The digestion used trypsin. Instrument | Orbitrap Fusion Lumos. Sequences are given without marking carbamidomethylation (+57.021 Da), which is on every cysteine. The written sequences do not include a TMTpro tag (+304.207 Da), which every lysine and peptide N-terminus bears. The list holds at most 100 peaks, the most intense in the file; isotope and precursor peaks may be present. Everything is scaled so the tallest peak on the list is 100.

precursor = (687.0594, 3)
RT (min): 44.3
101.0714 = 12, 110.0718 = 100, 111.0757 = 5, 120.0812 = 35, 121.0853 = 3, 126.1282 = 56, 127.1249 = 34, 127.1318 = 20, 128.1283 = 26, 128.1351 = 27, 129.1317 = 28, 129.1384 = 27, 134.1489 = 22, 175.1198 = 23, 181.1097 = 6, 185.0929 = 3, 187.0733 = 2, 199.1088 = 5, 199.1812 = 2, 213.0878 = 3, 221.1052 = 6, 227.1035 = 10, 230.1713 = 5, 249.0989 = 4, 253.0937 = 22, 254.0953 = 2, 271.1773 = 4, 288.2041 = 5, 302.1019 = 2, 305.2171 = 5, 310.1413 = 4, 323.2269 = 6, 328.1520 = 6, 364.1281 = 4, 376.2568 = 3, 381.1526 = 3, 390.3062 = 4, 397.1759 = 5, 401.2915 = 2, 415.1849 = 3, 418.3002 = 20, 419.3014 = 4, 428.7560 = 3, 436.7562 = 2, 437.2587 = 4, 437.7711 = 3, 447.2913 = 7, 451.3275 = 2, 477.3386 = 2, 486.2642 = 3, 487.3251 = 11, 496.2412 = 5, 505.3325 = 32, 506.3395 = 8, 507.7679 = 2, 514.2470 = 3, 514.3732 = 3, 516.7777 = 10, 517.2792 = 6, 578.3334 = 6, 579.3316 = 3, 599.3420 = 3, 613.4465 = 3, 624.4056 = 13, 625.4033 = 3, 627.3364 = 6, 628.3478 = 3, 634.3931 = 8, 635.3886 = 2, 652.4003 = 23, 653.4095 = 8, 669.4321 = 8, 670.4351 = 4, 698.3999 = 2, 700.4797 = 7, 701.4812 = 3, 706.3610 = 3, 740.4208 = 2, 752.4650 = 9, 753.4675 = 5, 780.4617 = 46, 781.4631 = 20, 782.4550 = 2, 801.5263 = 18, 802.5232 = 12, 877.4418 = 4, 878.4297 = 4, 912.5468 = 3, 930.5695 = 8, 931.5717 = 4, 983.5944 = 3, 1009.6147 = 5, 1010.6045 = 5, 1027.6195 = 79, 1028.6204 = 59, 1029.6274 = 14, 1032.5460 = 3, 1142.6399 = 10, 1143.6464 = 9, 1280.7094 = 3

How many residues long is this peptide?
Length: 15 residues.

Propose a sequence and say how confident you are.
LSFQHDPETSVLILR 99%

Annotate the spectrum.
175.1198 y1, 288.2041 y2, 401.2915 y3, 514.3732 y4, 613.4465 y5, 700.4797 y6, 801.5263 y7, 930.5695 y8, 1027.6195 y9, 1142.6399 y10, 418.3002 b1, 505.3325 b2, 652.4003 b3, 780.4617 b4, 1032.5460 b6, 516.7777 b6(2+), 271.1773 y2-NH3, 912.5468 y8-H2O, 1009.6147 y9-H2O, 487.3251 b2-H2O, 634.3931 b3-H2O, 507.7679 b6-H2O(2+), 390.3062 a1, 477.3386 a2, 624.4056 a3, 752.4650 a4, 185.0929 int(DP-CO), 199.1088 int(PE-CO), 213.0878 int(DP), 227.1035 int(PE), 253.0937 int(HD), 310.1413 int(PET-H2O), 328.1520 int(PET), 381.1526 int(QHD), 415.1849 int(PETS), 627.3364 int(PETSVL), 101.0714 imm(Q), 110.0718 imm(H), 120.0812 imm(F), 305.2171 intact tag, 126.1282 reporter ion, 127.1249 reporter ion, 127.1318 reporter ion, 128.1283 reporter ion, 128.1351 reporter ion, 129.1317 reporter ion, 129.1384 reporter ion, 134.1489 reporter ion, 111.0757 imm(H)+i, 121.0853 imm(F)+i, 254.0953 int(HD)+i, 419.3014 b1+i, 506.3395 b2+i, 517.2792 b6(2+)+i, 625.4033 a3+i, 653.4095 b3+i, 701.4812 y6+i, 753.4675 a4+i, 781.4631 b4+i, 802.5232 y7+i, 931.5717 y8+i, 1028.6204 y9+i, 1029.6274 y9+2i, 1143.6464 y10+i

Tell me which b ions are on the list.
b1, b2, b3, b4 and b6.